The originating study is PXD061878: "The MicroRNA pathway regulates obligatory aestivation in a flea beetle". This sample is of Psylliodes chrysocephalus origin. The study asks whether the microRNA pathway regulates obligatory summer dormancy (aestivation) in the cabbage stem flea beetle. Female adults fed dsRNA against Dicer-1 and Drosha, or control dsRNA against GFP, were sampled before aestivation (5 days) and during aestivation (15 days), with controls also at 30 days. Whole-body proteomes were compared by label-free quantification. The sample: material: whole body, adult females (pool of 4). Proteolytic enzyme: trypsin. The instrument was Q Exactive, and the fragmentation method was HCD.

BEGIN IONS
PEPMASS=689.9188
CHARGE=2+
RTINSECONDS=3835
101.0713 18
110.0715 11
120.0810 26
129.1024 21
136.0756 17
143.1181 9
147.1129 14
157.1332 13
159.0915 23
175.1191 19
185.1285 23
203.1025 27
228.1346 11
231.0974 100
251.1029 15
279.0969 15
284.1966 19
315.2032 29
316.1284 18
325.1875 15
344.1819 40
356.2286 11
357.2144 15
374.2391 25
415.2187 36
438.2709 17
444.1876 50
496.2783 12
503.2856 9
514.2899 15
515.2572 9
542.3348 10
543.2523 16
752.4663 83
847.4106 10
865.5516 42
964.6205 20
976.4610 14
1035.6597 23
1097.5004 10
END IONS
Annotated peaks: 147.1129 = y1 | 315.2032 = y3 | 542.3348 = y5 | 752.4663 = y7 | 865.5516 = y8 | 964.6205 = y9 | 1035.6597 = y10 | 231.0974 = b2 | 344.1819 = b3 | 415.2187 = b4 | 514.2899 = b5 | 129.1024 = y1-18 | 496.2783 = b5-18 | 203.1025 = a2 | 157.1332 = int. IA-28 | 185.1285 = int. IA | 228.1346 = int. IN | 284.1966 = int. IAV | 325.1875 = int. PIN | 438.2709 = int. LPIN
What it could be:
1) TEIAVLPINLPAK: near certain, 99%
Mods: none | Mass error: -0.1 ppm | Intensity explained: 63% | Backbone bonds with an ion: 8 of 12 | Species: Psylliodes chrysocephalus | Order not shown by the fragments: T1-E2, P7-I8, N9-L10, P11-A12